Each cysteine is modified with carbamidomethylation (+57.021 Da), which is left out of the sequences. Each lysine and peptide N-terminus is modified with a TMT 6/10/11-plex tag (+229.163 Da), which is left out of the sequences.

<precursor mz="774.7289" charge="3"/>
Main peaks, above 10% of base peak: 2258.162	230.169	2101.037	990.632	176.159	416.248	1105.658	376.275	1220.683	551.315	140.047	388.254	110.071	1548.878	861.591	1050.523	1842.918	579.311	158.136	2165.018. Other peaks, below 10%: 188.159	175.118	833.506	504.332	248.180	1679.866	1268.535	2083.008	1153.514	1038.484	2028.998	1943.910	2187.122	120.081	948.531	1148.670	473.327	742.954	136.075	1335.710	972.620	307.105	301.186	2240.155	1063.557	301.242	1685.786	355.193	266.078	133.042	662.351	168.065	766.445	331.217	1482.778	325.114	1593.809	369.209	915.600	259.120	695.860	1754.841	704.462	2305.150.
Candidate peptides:
1) WYM(+15.99)NFDDDEKQK (high, 99%)
Mods: oxidation on M3; Calculated monoisotopic mass: 2321.1607 Da; Precursor mass error: +1.8 ppm; Bonds covered: 10 of 11; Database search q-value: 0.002; Taxon: Nematostella vectensis
Interpreted peaks: 120.081 (F immonium), 136.075 (Y immonium), 230.169 (tag ion), 376.275 (y1+), 388.254 (a1+), 416.248 (b1+), 504.332 (y2+), 551.315 (a2+), 579.311 (b2+), 662.351 (b3-CH4SO+), 861.591 (y3+), 972.620 (y4-H2O+), 990.632 (y4+), 1038.484 (b6-CH4SO+), 1105.658 (y5+), 1153.514 (b7-CH4SO+), 1220.683 (y6+), 1268.535 (b8-CH4SO+), 1335.710 (y7+), 1482.778 (y8+), 1679.866 (y10-CH4SO+), 1754.841 (b10-CH4SO+), 1842.918 (y11-CH4SO+)

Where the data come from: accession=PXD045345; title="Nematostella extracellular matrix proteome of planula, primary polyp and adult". The sample was prepared from Nematostella vectensis. Sample details: material: decellularized mesoglea (extracellular matrix). Proteins were subjected to digestion with trypsin. Instrument for these spectra: Q Exactive.